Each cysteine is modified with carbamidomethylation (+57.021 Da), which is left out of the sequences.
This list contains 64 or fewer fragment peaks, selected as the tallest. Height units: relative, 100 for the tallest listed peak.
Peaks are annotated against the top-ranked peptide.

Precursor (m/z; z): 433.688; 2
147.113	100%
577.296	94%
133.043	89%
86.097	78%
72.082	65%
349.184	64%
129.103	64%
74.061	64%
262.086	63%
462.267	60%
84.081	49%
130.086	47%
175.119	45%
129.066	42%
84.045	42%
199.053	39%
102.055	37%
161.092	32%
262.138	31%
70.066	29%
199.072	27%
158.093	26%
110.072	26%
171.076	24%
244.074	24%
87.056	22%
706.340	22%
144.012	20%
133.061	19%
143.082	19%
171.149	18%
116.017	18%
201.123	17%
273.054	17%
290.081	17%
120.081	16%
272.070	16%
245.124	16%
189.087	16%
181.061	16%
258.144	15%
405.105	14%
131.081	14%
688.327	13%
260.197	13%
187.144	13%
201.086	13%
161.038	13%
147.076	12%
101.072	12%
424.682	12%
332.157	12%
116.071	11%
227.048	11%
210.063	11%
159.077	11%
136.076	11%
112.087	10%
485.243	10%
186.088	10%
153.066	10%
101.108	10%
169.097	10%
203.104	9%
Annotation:
175.119	y1
349.184	y3
462.267	y4
577.296	y5
706.340	y6
290.081	b2
405.105	b3
158.093	y1-17
245.124	y2-17
332.157	y3-17
688.327	y6-18
272.070	b2-18
133.043	a1
262.086	a2
424.682	p-18^2+
84.045	E-18 immonium
86.097	L/I immonium
102.055	E immonium
112.087	R-17 immonium
Candidates:
1. CEDLSSR, probability 0.99
Elemental formula: C32H55N11O15S; Theoretical neutral mass: 865.3600 Da; Cleavages seen: 5 of 6; Organism: Caenorhabditis elegans

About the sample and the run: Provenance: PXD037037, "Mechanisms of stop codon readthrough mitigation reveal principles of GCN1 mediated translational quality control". The study covers Caenorhabditis elegans and Homo sapiens. The proteins underwent trypsin digestion. Which instrument and fragmentation? Q Exactive HF and HCD.